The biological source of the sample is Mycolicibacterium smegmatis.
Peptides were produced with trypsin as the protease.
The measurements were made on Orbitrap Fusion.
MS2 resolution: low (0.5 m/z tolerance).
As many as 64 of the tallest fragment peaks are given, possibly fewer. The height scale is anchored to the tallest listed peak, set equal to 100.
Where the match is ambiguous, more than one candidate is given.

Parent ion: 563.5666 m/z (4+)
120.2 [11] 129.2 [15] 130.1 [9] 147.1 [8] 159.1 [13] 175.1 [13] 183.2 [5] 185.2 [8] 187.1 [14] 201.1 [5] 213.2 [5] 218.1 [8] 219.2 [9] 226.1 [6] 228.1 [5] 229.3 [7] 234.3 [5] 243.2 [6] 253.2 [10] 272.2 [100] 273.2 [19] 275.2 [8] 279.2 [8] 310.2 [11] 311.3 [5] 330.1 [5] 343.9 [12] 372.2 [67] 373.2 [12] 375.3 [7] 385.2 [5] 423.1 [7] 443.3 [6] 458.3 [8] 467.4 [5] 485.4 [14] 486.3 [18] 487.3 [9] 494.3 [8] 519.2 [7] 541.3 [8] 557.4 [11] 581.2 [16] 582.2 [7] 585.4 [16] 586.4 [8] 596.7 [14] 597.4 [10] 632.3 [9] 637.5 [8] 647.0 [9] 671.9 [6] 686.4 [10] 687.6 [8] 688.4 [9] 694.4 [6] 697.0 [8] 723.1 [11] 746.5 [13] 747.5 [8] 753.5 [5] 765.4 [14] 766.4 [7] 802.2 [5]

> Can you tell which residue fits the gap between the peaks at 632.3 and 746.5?
Difference 114.2, in line with asparagine (N) (residue mass 114.0).

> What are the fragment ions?
120.2 imm(F), 129.2 y1-18, 147.1 y1, 183.2 b2-17, 218.1 y2, 275.2 y3, 372.2 y4, 373.2 y4 isotope, 485.4 y5, 596.7 b11^2+, 632.3 y6, 637.5 b6 or b12-18^2+, 746.5 y7, 747.5 y7 isotope, 753.5 b14^2+

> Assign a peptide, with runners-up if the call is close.
KAHGDKVILDDVTLNFLPGAK, 0.99

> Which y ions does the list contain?
y1, y2, y3, y4, y5, y6 and y7.

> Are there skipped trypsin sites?
2, after K1 and K6.

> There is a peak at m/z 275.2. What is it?
m/z 275.2 is assigned as y3, that is, the last 3 residues (GAK), charge 1+.

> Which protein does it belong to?
Energy-dependent translational throttle protein EttA (ettA, I7FI28), residues 13 to 33.